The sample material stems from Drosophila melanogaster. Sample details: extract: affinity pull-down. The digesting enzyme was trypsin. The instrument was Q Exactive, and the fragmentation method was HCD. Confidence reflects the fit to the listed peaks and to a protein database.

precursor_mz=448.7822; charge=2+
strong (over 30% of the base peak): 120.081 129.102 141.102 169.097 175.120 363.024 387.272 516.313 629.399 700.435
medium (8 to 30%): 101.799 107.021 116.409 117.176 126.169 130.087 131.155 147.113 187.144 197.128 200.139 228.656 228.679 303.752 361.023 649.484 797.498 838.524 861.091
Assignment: VPALEIVR
Posterior probability: 0.99
Alternative assignments: none close
Mods: none
Molecular formula: C41H73N11O11
Monoisotopic mass: 895.5491 Da
Error: +0.8 ppm
Explained intensity: 35%
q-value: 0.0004
Order taken from the database: I6-V7
Peaks accounted for: 700.44 y6, 629.40 y5, 175.12 y1, 516.31 y4, 387.27 y3, 797.50 y7, 197.13 b2